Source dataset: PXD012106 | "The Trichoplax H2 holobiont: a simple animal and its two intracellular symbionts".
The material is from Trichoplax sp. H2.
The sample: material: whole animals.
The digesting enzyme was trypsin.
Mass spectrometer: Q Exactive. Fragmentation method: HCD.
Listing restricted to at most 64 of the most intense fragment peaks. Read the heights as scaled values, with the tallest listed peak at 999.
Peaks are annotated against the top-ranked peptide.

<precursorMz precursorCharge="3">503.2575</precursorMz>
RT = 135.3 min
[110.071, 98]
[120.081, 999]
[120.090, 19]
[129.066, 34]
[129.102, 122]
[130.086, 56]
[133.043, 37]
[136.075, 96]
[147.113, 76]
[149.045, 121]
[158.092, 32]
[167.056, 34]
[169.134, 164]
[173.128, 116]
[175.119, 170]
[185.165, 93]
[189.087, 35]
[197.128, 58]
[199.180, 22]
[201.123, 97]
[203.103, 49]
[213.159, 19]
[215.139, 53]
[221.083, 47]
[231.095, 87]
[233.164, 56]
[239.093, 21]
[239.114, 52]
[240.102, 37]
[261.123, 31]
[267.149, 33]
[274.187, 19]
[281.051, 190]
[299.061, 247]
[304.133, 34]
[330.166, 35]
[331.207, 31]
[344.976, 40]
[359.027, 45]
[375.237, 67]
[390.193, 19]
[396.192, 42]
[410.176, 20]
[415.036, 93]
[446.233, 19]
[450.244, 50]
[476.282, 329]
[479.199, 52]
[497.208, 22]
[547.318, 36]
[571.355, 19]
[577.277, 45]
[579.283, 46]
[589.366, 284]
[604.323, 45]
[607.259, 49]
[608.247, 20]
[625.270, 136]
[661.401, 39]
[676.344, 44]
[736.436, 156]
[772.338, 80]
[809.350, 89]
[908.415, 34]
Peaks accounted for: 175.119 = y(1) +R, 274.187 = y(2) +V, 375.237 = y(3) +T, 476.282 = y(4) +T, 589.366 = y(5) +I, 736.436 = y(6) +F, 239.114 = b(2) +HT, 410.176 = b(4) +NG, 497.208 = b(5) +S, 625.270 = b(6) +Q, 772.338 = b(7) +F, 158.092 = y(1)-NH3, 571.355 = y(5)-H2O, 479.199 = b(5)-H2O, 240.102 = b(5)-H2O²⁺, 607.259 = b(6)-H2O, 608.247 = b(6)-NH3, 304.133 = b(6)-H2O²⁺, 173.128 = internal TV-CO, 197.128 = internal IT-H2O, 201.123 = internal TV, 203.103 = internal TT, 215.139 = internal IT, 110.071 = imm(H), 120.081 = imm(F)
Best match: HTNGSQFFITTVR, 0.99
Mods: none | Intensity explained: 56% | Backbone bonds with an ion: 10 of 12 | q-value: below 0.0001 | Source protein: Peptidyl-prolyl cis-trans isomerase (TRIADDRAFT_37364, B3RS46) | Order not fixed by the main ion series: H1-T2, N3-G4